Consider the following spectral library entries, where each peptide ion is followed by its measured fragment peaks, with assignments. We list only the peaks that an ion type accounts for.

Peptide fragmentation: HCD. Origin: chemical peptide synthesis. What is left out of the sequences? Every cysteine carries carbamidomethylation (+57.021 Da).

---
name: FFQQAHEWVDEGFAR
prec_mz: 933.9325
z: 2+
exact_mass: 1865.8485
peaks:
- {mz: 101.071, h: 110, annotation: "immonium Q"}
- {mz: 110.071, h: 24, annotation: "immonium H"}
- {mz: 120.081, h: 127, annotation: "immonium F"}
- {mz: 175.119, h: 168, annotation: "y1+"}
- {mz: 229.129, h: 41, annotation: "y2-NH3+"}
- {mz: 239.114, h: 56, annotation: "int(HE-CO)"}
- {mz: 246.156, h: 83, annotation: "y2+"}
- {mz: 257.124, h: 196, annotation: "int(QQ)"}
- {mz: 267.110, h: 30, annotation: "int(HE)"}
- {mz: 267.149, h: 267, annotation: "a2+"}
- {mz: 276.135, h: 94, annotation: "int(FQ)"}
- {mz: 295.144, h: 184, annotation: "b2+"}
- {mz: 328.159, h: 54, annotation: "int(QQA)"}
- {mz: 376.196, h: 21, annotation: "y3-NH3+"}
- {mz: 393.225, h: 37, annotation: "y3+"}
- {mz: 395.207, h: 24, annotation: "a3+"}
- {mz: 404.193, h: 62, annotation: "int(FQQ)"}
- {mz: 423.202, h: 264, annotation: "b3+"}
- {mz: 450.246, h: 368, annotation: "y4+"}
- {mz: 475.231, h: 72, annotation: "int(FQQA)"}
- {mz: 551.261, h: 215, annotation: "b4+"}
- {mz: 561.275, h: 38, annotation: "y5-H2O+"}
- {mz: 579.289, h: 958, annotation: "y5+"}
- {mz: 594.307, h: 67, annotation: "a5+"}
- {mz: 604.290, h: 37, annotation: "b5-H2O+"}
- {mz: 605.275, h: 78, annotation: "b5-NH3+"}
- {mz: 622.297, h: 332, annotation: "b5+"}
- {mz: 623.290, h: 307, annotation: "y10++"}
- {mz: 658.804, h: 72, annotation: "y11++"}
- {mz: 677.292, h: 23, annotation: "y6-NH3+"}
- {mz: 694.316, h: 437, annotation: "y6+"}
- {mz: 713.829, h: 121, annotation: "y12-H2O++"}
- {mz: 714.327, h: 192, annotation: "y12-NH3++"}
- {mz: 722.834, h: 186, annotation: "y12++"}
- {mz: 731.362, h: 202, annotation: "a6+"}
- {mz: 742.326, h: 25, annotation: "b6-NH3+"}
- {mz: 759.356, h: 414, annotation: "b6+"}
- {mz: 777.857, h: 321, annotation: "y13-H2O++"}
- {mz: 778.354, h: 751, annotation: "y13-NH3++"}
- {mz: 786.862, h: 424, annotation: "y13++"}
- {mz: 793.384, h: 398, annotation: "y7+"}
- {mz: 851.891, h: 34, annotation: "y14-NH3++"}
- {mz: 860.397, h: 384, annotation: "y14++"}
- {mz: 871.371, h: 42, annotation: "b7-NH3+"}
- {mz: 888.399, h: 576, annotation: "b7+"}
- {mz: 924.932, h: 352, annotation: "precursor-H2O++"}
- {mz: 925.424, h: 891, annotation: "precursor-NH3++"}
- {mz: 979.462, h: 874, annotation: "y8+"}
- {mz: 1046.491, h: 37, annotation: "a8+"}
- {mz: 1074.474, h: 176, annotation: "b8+"}
- {mz: 1090.489, h: 71, annotation: "y9-H2O+"}
- {mz: 1108.506, h: 739, annotation: "y9+"}
- {mz: 1173.553, h: 157, annotation: "b9+"}
- {mz: 1245.565, h: 999, annotation: "y10+"}
- {mz: 1288.582, h: 283, annotation: "b10+"}
- {mz: 1316.601, h: 541, annotation: "y11+"}
- {mz: 1417.616, h: 89, annotation: "b11+"}
- {mz: 1427.637, h: 64, annotation: "y12-NH3+"}
- {mz: 1444.661, h: 212, annotation: "y12+"}
- {mz: 1572.718, h: 67, annotation: "y13+"}
- {mz: 1692.755, h: 37, annotation: "b14+"}
How sure: confident, 99%

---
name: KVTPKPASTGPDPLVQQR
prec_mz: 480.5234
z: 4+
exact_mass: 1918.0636
peaks:
- {mz: 141.102, h: 26, annotation: "int(PA-CO)"}
- {mz: 155.081, h: 16, annotation: "int(GP)"}
- {mz: 158.093, h: 17, annotation: "y1-NH3+"}
- {mz: 169.097, h: 58, annotation: "int(PA)"}
- {mz: 175.119, h: 88, annotation: "y1+"}
- {mz: 185.092, h: 20, annotation: "int(PD-CO)"}
- {mz: 201.123, h: 14, annotation: "int(VT)"}
- {mz: 210.160, h: 16, annotation: "b2-H2O+"}
- {mz: 211.144, h: 52, annotation: "b2-NH3+"}
- {mz: 213.087, h: 76, annotation: "int(PD)"}
- {mz: 226.155, h: 58, annotation: "int(PK)"}
- {mz: 228.135, h: 19, annotation: "int(VQ)"}
- {mz: 228.171, h: 60, annotation: "b2+"}
- {mz: 256.129, h: 13, annotation: "int(PAS)"}
- {mz: 265.656, h: 37, annotation: "y4++"}
- {mz: 270.108, h: 59, annotation: "int(GPD)"}
- {mz: 286.151, h: 48, annotation: "y2-NH3+"}
- {mz: 301.223, h: 15, annotation: "a3+"}
- {mz: 303.177, h: 102, annotation: "y2+"}
- {mz: 311.209, h: 18, annotation: "b3-H2O+"}
- {mz: 312.190, h: 16, annotation: "b3-NH3+"}
- {mz: 327.203, h: 16, annotation: "int(TPK)"}
- {mz: 329.219, h: 145, annotation: "b3+"}
- {mz: 370.724, h: 172, annotation: "y6++"}
- {mz: 371.157, h: 26, annotation: "int(TGPD)"}
- {mz: 413.226, h: 47, annotation: "y3-H2O+"}
- {mz: 414.209, h: 76, annotation: "y3-NH3+"}
- {mz: 431.236, h: 525, annotation: "y3+"}
- {mz: 455.771, h: 11, annotation: "b9++"}
- {mz: 475.278, h: 34, annotation: "b10-H2O++"}
- {mz: 484.283, h: 94, annotation: "b10++"}
- {mz: 513.277, h: 43, annotation: "y4-NH3+"}
- {mz: 530.305, h: 999, annotation: "y4+"}
- {mz: 554.371, h: 30, annotation: "b5+"}
- {mz: 581.317, h: 96, annotation: "b12-H2O++"}
- {mz: 590.322, h: 798, annotation: "b12++"}
- {mz: 629.843, h: 13, annotation: "b13-H2O++"}
- {mz: 638.849, h: 76, annotation: "b13++"}
- {mz: 639.348, h: 116, annotation: "b13++ isotope"}
- {mz: 643.389, h: 192, annotation: "y5+"}
- {mz: 683.355, h: 21, annotation: "y13++"}
- {mz: 695.390, h: 47, annotation: "b14++"}
- {mz: 740.442, h: 134, annotation: "y6+"}
- {mz: 809.482, h: 18, annotation: "b8+"}
- {mz: 855.471, h: 14, annotation: "y7+"}
- {mz: 910.535, h: 17, annotation: "b9+"}
- {mz: 967.560, h: 28, annotation: "b10+"}
- {mz: 1161.629, h: 17, annotation: "b12-H2O+"}
- {mz: 1162.624, h: 20, annotation: "b12-H2O+ isotope"}
- {mz: 1179.638, h: 23, annotation: "b12+"}
How sure: confident, 99%

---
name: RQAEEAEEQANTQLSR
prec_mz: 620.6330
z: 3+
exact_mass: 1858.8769
peaks:
- {mz: 101.071, h: 54, annotation: "immonium Q"}
- {mz: 102.055, h: 202, annotation: "immonium E"}
- {mz: 173.091, h: 22, annotation: "int(AE-CO)"}
- {mz: 175.119, h: 93, annotation: "y1+"}
- {mz: 183.076, h: 28, annotation: "int(AE-H2O)"}
- {mz: 200.102, h: 27, annotation: "int(QA)"}
- {mz: 201.087, h: 103, annotation: "int(AE)"}
- {mz: 216.097, h: 37, annotation: "int(NT)"}
- {mz: 230.114, h: 30, annotation: "int(TQ)"}
- {mz: 240.098, h: 186, annotation: "int(EQ-H2O)"}
- {mz: 241.081, h: 122, annotation: "int(EE-H2O)"}
- {mz: 258.108, h: 97, annotation: "int(EQ)"}
- {mz: 259.092, h: 98, annotation: "int(EE)"}
- {mz: 262.151, h: 257, annotation: "y2+"}
- {mz: 285.166, h: 37, annotation: "b2+"}
- {mz: 307.648, h: 40, annotation: "b5++"}
- {mz: 312.117, h: 55, annotation: "int(AEE-H2O)"}
- {mz: 330.129, h: 51, annotation: "int(AEE)"}
- {mz: 343.166, h: 79, annotation: "b6++"}
- {mz: 350.690, h: 65, annotation: "y6-H2O++"}
- {mz: 351.185, h: 49, annotation: "y6-NH3++"}
- {mz: 356.203, h: 62, annotation: "b3+"}
- {mz: 375.235, h: 248, annotation: "y3+"}
- {mz: 386.208, h: 37, annotation: "y7-H2O++"}
- {mz: 407.688, h: 116, annotation: "b7++"}
- {mz: 450.239, h: 86, annotation: "y8-H2O++"}
- {mz: 463.203, h: 34, annotation: "b8-H2O++"}
- {mz: 472.209, h: 126, annotation: "b8++"}
- {mz: 485.244, h: 232, annotation: "b4+"}
- {mz: 503.293, h: 227, annotation: "y4+"}
- {mz: 536.241, h: 38, annotation: "b9++"}
- {mz: 562.753, h: 31, annotation: "b10-H2O++"}
- {mz: 571.758, h: 78, annotation: "b10++"}
- {mz: 596.279, h: 23, annotation: "b5-H2O+"}
- {mz: 604.342, h: 333, annotation: "y5+"}
- {mz: 614.289, h: 603, annotation: "b5+"}
- {mz: 657.332, h: 98, annotation: "a6+"}
- {mz: 667.316, h: 55, annotation: "b6-H2O+"}
- {mz: 679.303, h: 47, annotation: "b12++"}
- {mz: 685.326, h: 767, annotation: "b6+"}
- {mz: 700.373, h: 108, annotation: "y6-H2O+"}
- {mz: 701.360, h: 202, annotation: "y6-NH3+"}
- {mz: 718.384, h: 754, annotation: "y6+"}
- {mz: 771.411, h: 88, annotation: "y7-H2O+"}
- {mz: 772.396, h: 214, annotation: "y7-NH3+"}
- {mz: 786.374, h: 116, annotation: "a7+"}
- {mz: 789.421, h: 728, annotation: "y7+"}
- {mz: 796.353, h: 44, annotation: "b7-H2O+"}
- {mz: 814.369, h: 999, annotation: "b7+"}
- {mz: 899.471, h: 38, annotation: "y8-H2O+"}
- {mz: 900.456, h: 160, annotation: "y8-NH3+"}
- {mz: 915.417, h: 90, annotation: "a8+"}
- {mz: 917.479, h: 277, annotation: "y8+"}
- {mz: 925.393, h: 38, annotation: "b8-H2O+"}
- {mz: 943.411, h: 458, annotation: "b8+"}
- {mz: 1028.509, h: 38, annotation: "y9-H2O+"}
- {mz: 1029.490, h: 71, annotation: "y9-NH3+"}
- {mz: 1046.524, h: 100, annotation: "y9+"}
- {mz: 1071.469, h: 136, annotation: "b9+"}
- {mz: 1114.511, h: 31, annotation: "a10+"}
- {mz: 1142.506, h: 78, annotation: "b10+"}
- {mz: 1175.564, h: 24, annotation: "y10+"}
- {mz: 1256.544, h: 33, annotation: "b11+"}
How sure: confident, 99%